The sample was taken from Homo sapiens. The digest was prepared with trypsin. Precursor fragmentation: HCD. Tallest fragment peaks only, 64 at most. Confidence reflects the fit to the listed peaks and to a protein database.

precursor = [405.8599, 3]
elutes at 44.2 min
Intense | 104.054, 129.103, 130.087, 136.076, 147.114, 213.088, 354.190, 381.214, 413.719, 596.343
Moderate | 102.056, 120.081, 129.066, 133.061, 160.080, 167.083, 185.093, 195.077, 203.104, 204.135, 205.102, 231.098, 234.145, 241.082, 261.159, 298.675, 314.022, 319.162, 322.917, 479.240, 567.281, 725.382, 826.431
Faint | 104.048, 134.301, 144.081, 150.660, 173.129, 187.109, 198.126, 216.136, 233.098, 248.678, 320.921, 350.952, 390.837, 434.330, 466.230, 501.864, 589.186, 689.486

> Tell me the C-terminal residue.
Residue: lysine (K).

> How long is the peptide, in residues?
It contains 10 residues.

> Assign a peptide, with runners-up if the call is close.
EEMTESKFSK
Confidence: high
Alternatives: none found

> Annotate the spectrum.
| m/z | ion |
|---|---|
| 147.114 | y1 |
| 234.145 | y2 |
| 381.214 | y3 |
| 596.343 | y5 |
| 298.675 | y5²⁺ |
| 725.382 | y6 |
| 826.431 | y7 |
| 413.719 | y7²⁺ |
| 479.240 | y8²⁺ |
| 129.103 | y1-H2O |
| 130.087 | y1-NH3 |
| 216.136 | y2-H2O |
| 354.190 | y6-H2O²⁺ |
| 241.082 | b2-H2O |
| 102.056 | a1 |
| 231.098 | a2 |
| 205.102 | internal MT-CO |
| 233.098 | internal MT |
| 104.054 | immonium M |
| 120.081 | immonium F |

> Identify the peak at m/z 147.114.
The ion at m/z 147.114 is y1, corresponding to the last residue (K), charge 1+.

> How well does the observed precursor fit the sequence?
theoretical_mz=405.8569; error=+7.4 ppm.